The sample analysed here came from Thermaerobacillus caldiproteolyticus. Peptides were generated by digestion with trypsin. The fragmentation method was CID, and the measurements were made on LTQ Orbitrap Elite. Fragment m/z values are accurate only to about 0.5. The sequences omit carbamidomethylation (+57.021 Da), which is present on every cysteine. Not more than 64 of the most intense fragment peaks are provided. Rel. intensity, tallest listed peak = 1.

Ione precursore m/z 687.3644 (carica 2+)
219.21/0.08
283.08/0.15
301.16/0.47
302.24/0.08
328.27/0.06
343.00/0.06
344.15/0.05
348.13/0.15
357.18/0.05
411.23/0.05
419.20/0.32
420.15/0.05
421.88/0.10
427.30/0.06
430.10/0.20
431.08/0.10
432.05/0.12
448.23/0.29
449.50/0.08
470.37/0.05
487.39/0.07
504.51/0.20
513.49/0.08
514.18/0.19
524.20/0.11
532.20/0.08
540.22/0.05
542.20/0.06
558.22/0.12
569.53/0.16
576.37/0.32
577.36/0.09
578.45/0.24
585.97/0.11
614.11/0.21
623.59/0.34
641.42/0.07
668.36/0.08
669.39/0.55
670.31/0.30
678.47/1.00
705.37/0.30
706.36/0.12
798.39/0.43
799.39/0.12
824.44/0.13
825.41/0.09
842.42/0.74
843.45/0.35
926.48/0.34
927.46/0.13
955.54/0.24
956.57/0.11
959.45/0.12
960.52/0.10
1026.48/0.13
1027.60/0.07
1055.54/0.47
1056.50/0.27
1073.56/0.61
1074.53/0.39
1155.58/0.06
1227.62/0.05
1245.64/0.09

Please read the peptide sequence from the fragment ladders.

The 2+ precursor ion, m/z 687.3644, has neutral mass 1372.714 Da.

For the y series, read from the C-terminus and start from water plus a proton (19.018):
y? 301.16: +282.14 = a stretch of undetermined residues
y? 448.23: +147.07 = F
y? 576.37: +128.14 = K/Q
y? 705.37: +129.00 = E
y? 842.42: +137.05 = H
y? 955.54: +113.12 = L/I
y? 1026.48: +70.94 = A
y? 1155.58: +129.10 = E
Interval from the last y ion to the full peptide (MH+): 218.14 = a gap that may be A + F, or A + M(+15.99), or M + S (this step gives no order)

b series | from N-terminus | start H+ (1.007):
b2 219.21: +218.20 = a gap that may be A + F, or A + M(+15.99), or M + S (this step gives no order)
b3 348.13: +128.92 = E
b4 419.20: +71.07 = A
b5 532.20: +113.00 = L/I
b6 669.39: +137.19 = H
b7 798.39: +129.00 = E
b8 926.48: +128.09 = K/Q
b9 1073.56: +147.08 = F
b11 1227.62: +154.06 = a gap that may be G + P (this step gives no order)
MH+ less water exceeds the last b ion by 128.09, corresponding to K/Q

Result: [218.20 Da]EALHE(K/Q)F[154.06 Da](K/Q), incomplete where a mass is shown. L = Leu or Ile.

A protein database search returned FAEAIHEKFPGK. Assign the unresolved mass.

FA accounts for the 218.20 gap (calc. 218.106).
PG accounts for the 154.06 gap (calc. 154.074).
Whole peptide: calculated 1372.714 Da, measured 1372.714.

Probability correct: 0.99
Interpreted peaks: 219.21 (b2), 301.16 (y3), 348.13 (b3), 419.20 (b4), 420.15 (b4 isotope), 421.88 (y7^2+), 448.23 (y4), 514.18 (b5-H2O), 532.20 (b5), 576.37 (y5), 577.36 (y5 isotope), 578.45 (y10^2+), 585.97 (b10^2+), 641.42 (a6), 669.39 (b6), 670.31 (b6 isotope), 678.47 (prec-H2O^2+), 705.37 (y6), 706.36 (y6 isotope), 798.39 (b7), 799.39 (b7 isotope), 824.44 (y7-H2O), 842.42 (y7), 843.45 (y7 isotope), 926.48 (b8), 927.46 (b8 isotope), 955.54 (y8), 956.57 (y8 isotope), 1026.48 (y9), 1027.60 (y9 isotope), 1055.54 (b9-H2O), 1073.56 (b9), 1074.53 (b9 isotope), 1155.58 (y10), 1227.62 (b11)